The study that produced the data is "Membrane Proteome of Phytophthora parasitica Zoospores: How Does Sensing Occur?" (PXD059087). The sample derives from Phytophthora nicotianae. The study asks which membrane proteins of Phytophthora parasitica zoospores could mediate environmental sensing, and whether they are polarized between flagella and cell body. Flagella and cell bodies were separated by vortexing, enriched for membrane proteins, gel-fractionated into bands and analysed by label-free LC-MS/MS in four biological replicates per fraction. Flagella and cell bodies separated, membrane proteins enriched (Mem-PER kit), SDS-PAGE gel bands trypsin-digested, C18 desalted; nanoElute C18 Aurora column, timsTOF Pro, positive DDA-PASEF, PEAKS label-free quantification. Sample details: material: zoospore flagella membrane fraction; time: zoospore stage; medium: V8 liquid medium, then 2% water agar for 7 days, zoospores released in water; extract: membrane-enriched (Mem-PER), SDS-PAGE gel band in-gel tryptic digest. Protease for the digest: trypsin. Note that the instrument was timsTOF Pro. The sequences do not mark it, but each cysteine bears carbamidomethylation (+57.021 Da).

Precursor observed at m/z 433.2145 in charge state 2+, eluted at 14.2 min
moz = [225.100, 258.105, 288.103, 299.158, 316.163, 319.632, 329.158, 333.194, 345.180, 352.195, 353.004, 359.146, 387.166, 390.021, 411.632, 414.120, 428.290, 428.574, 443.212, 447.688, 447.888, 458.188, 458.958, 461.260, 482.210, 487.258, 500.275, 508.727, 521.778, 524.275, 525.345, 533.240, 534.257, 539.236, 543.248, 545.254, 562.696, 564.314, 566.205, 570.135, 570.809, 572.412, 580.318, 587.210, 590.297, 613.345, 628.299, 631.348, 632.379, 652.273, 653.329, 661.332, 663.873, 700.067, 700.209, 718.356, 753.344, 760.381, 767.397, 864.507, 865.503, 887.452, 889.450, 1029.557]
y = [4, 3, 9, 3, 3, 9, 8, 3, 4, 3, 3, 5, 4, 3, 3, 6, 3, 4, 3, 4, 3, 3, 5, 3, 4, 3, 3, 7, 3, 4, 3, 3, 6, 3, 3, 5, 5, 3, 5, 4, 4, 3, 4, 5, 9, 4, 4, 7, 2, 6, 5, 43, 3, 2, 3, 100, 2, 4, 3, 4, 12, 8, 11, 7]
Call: FGAEQWK
Est. probability: 0.85
Modifications: none
Monoisotopic mass: 864.4130 Da
Precursor error: +1.7 ppm
Share of listed intensity explained: 38%
Bond coverage: 4 of 6
Organism: Phytophthora nicotianae
Observed mass: 864.414 Da
Order not shown by the fragments: E4-Q5, W6-K7
Identified fragments: 333.194 -> y2, 387.166 -> b4-H2O, 533.240 -> b5, 590.297 -> y4, 661.332 -> y5, 718.356 -> y6